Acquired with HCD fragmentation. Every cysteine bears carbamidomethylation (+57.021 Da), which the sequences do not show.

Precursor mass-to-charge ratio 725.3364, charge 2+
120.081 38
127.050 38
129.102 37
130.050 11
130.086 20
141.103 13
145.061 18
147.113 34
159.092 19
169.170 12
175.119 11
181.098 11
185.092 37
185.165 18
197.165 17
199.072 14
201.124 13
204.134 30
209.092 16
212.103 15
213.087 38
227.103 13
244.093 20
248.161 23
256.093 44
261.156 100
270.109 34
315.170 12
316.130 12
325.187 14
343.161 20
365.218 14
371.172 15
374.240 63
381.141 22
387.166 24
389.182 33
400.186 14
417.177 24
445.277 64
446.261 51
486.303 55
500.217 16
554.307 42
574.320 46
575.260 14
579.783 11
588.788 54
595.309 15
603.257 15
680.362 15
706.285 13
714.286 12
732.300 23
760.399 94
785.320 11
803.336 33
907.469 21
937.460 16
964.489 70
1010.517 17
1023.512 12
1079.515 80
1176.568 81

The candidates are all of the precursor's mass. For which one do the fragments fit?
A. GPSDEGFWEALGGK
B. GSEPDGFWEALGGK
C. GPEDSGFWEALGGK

B, which is GSEPDGFWEALGGK. Count of matched b and y ions: 9 for A, 13 for B and 9 for C.

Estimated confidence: 0.99
Identified fragments:
- y1, 147.113
- y2, 204.134
- y3, 261.156
- y4, 374.240
- y5, 445.277
- y6, 574.320
- y7, 760.399
- y8, 907.469
- y9, 964.489
- y10, 1079.515
- y11, 1176.568
- y11^2+, 588.788
- b2, 145.061
- y1-H2O, 129.102
- y1-NH3, 130.086
- y11-H2O^2+, 579.783
- b2-H2O, 127.050
- b3-H2O, 256.093
- PD-CO internal, 185.092
- EP-H2O internal, 209.092
- PD internal, 213.087
- EP internal, 227.103
- PDG internal, 270.109
- WE internal, 316.130
- WEA internal, 387.166
- PDGF internal, 417.177
- PDGFW internal, 603.257
- PDGFWE internal, 732.300
- imm F, 120.081
- imm W, 159.092